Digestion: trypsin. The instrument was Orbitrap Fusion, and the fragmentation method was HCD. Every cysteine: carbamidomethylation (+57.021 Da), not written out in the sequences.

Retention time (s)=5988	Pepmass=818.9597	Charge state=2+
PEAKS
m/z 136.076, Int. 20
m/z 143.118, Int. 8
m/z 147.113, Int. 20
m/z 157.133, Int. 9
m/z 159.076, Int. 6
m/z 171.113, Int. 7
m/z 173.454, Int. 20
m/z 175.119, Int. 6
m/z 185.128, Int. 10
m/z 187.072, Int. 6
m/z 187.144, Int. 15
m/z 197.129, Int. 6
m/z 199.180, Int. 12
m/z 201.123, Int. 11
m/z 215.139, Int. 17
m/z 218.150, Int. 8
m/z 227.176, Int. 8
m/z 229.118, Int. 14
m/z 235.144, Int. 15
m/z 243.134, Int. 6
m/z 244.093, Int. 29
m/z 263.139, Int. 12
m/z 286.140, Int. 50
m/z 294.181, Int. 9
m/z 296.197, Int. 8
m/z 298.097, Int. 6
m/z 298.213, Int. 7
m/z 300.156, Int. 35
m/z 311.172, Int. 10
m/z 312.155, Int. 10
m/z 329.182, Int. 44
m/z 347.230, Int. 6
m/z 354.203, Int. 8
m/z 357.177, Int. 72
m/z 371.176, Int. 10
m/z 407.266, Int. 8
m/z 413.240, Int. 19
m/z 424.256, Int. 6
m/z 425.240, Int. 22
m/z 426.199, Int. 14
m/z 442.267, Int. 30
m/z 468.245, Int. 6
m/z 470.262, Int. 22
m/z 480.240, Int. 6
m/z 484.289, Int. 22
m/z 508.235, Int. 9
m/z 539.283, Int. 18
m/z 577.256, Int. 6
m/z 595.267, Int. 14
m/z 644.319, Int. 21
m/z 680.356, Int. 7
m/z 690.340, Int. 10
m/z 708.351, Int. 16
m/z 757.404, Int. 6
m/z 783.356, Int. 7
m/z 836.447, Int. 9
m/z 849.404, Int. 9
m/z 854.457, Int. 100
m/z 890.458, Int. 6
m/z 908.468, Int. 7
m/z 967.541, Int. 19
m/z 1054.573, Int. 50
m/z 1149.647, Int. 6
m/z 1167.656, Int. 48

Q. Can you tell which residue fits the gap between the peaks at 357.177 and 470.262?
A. Subtraction gives 113.085, which matches the residue mass of leucine or isoleucine (L/I) (113.084).

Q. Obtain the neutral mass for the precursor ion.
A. 1635.905 Da, the result of (m/z minus 1.00728) times 2.

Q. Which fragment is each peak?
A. 147.113 is y1 +K; 347.230 is y3 +SL; 484.289 is y4 +H; 644.319 is y5 +C; 757.404 is y6 +L; 854.457 is y7 +P; 967.541 is y8 +L; 1054.573 is y9 +S; 1167.656 is y10 +L; 171.113 is b2 +IG; 286.140 is b3 +D; 357.177 is b4 +A; 470.262 is b5 +I; 836.447 is y7-H2O; 1149.647 is y10-H2O; 680.356 is b13-H2O 2+; 143.118 is a2; 329.182 is a4; 442.267 is a5; 157.133 is internal AI-CO; 159.076 is internal DA-CO; 185.128 is internal AI; 187.072 is internal DA; 199.180 is internal IL-CO; 201.123 is internal LS; 227.176 is internal IL; 244.093 is internal GDA; 298.097 is internal CH; 298.213 is internal AIL; 300.156 is internal DAI; 371.176 is internal PLC; 413.240 is internal DAIL; 508.235 is internal PLCH; 595.267 is internal PLCHS; 708.351 is internal PLCHSL

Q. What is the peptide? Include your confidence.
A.
* IGDAILSLPLCHSLK - 0.99

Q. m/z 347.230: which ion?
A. m/z: 347.230 | Ion: y3 | Description: the last 3 residues (SLK), charge 1+

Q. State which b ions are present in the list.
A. b2, b3, b4 and b5.